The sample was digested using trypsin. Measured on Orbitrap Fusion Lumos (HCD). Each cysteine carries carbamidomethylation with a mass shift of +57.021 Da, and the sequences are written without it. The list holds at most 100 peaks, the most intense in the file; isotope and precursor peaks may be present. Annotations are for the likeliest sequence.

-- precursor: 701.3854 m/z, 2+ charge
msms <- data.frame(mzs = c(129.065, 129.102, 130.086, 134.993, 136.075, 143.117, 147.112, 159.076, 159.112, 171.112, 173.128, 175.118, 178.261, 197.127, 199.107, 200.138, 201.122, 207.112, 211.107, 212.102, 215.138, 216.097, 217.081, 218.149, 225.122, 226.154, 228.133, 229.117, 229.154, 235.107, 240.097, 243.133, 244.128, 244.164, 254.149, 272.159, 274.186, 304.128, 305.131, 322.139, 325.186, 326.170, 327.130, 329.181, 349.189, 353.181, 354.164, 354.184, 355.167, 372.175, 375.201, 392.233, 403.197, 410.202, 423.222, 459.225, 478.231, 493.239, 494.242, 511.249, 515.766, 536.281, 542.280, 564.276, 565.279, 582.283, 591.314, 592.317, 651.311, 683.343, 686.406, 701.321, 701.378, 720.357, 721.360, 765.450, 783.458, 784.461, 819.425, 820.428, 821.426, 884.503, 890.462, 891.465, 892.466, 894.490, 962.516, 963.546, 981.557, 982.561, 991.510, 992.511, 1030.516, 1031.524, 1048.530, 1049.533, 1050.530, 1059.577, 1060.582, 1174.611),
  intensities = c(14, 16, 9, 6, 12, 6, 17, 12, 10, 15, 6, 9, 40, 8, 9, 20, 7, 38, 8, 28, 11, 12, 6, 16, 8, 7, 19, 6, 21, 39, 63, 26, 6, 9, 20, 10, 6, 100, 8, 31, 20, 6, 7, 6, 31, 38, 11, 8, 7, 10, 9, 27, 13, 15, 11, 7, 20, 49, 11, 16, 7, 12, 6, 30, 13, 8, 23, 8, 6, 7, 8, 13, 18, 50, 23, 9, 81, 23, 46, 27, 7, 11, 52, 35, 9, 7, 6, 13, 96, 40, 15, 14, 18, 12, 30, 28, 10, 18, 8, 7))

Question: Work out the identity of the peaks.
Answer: 304.128: b3-H2O; 981.557: y9; 783.458: y7; 982.561: y9 isotope; 235.107: b2; 207.112: a2; 322.139: b3; 392.233: y7++; 784.461: y7 isotope; 701.378: precursor++; 147.112: y1; 129.102: y1-H2O; 403.197: b4-H2O; 963.546: y9-H2O; 884.503: y8; 423.222: internal-PPLD; 765.450: y7-H2O; 130.086: y1-NH3; 305.131: b3-H2O isotope; 686.406: y6; 326.170: internal-PLD

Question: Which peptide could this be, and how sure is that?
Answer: SFSVPTPPLDTLK
Assignment confidence: 99%
Competing matches: none

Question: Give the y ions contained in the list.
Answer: y1, y6, y7, y8 and y9.